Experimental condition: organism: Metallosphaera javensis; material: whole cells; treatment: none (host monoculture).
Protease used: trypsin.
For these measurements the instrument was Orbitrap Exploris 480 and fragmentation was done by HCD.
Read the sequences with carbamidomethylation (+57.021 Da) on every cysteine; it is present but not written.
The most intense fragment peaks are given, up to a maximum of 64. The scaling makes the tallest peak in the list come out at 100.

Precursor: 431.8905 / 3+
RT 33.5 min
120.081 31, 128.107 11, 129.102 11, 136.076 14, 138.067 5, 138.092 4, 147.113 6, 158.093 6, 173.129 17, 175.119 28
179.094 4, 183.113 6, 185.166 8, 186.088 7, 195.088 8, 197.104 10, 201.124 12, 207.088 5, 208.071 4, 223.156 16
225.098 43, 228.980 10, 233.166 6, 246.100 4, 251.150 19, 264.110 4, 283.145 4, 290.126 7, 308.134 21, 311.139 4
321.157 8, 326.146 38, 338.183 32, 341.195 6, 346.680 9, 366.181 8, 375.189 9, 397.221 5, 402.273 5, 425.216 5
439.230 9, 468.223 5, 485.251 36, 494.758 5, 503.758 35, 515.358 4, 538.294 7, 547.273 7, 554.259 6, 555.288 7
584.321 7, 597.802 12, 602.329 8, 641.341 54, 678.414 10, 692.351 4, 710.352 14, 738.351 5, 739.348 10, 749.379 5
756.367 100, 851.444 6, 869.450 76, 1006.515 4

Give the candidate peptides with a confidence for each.
VTSHLN(deam)GVFYR
Confidence in the match: secure, 99%

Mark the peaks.
y6+ = 756.367 | y7+ = 869.450 | y5+ = 641.341 | internal SH = 225.098 | internal TSH = 326.146 | y3+ = 485.251 | y8++ = 503.758 | y2+ = 338.183 | F immonium = 120.081 | y1+ = 175.119 | internal TSH-H2O = 308.134 | internal HL = 251.150 | a2+ = 173.129 | internal HL-CO = 223.156 | b7+ = 710.352 | Y immonium = 136.076 | b2+ = 201.124 | y10++ = 597.802 | internal SH-CO = 197.104 | y6-NH3+ = 739.348 | internal TSHL = 439.230 | internal HLN(deam) = 366.181 | y2-NH3+ = 321.157 | y9++ = 547.273 | b5+ = 538.294 | y4+ = 584.321 | y1-NH3+ = 158.093 | b2-H2O+ = 183.113 | a4+ = 397.221 | internal SH-H2O = 207.088 | b4+ = 425.216 | y3-NH3+ = 468.223 | internal FY-CO = 283.145 | y8+ = 1006.515 | internal FY = 311.139

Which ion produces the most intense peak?
m/z 756.367, ion y6+, the last 6 residues (NGVFYR), charge 1+.